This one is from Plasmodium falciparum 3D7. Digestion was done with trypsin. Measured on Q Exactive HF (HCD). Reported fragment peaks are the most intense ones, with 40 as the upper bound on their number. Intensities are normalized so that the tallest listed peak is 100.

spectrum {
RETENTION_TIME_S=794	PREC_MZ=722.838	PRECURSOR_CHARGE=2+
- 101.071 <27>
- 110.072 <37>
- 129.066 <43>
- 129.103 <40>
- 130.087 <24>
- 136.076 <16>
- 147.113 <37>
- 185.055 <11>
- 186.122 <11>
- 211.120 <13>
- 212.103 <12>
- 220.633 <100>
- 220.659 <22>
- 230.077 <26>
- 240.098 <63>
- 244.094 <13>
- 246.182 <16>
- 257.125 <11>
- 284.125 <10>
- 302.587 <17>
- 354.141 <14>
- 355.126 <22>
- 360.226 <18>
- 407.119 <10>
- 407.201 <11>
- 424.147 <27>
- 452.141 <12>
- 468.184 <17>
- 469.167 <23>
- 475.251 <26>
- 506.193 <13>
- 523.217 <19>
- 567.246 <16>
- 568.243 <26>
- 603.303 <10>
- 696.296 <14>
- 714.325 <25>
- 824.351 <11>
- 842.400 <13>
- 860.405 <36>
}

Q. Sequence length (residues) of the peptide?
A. Peptide length = 12 residues.

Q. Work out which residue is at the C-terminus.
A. Lysine, K.

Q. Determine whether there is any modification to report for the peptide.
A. No.

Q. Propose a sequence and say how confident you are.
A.
1. QQDNVEQQDNVK 0.99

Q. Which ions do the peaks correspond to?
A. 147.11 (y1 +K) | 246.18 (y2 +V) | 360.23 (y3 +N) | 475.25 (y4 +D) | 603.30 (y5 +Q) | 860.41 (y7 +EQ) | 257.13 (b2 +QQ) | 129.10 (y1-18) | 130.09 (y1-17) | 842.40 (y7-18) | 240.10 (b2-17) | 354.14 (b3-18) | 355.13 (b3-17) | 468.18 (b4-18) | 469.17 (b4-17) | 567.25 (b5-18) | 568.24 (b5-17) | 696.30 (b6-18) | 824.35 (b7-18) | 101.07 (a1) | 714.33 (precursor-17^2) | 230.08 (internal DN) | 244.09 (internal QD)

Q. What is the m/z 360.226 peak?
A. The ion at m/z 360.226 is y3, corresponding to the last 3 residues (NVK), charge 1+.

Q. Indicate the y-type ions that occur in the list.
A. y1, y2, y3, y4, y5 and y7.

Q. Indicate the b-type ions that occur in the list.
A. b2.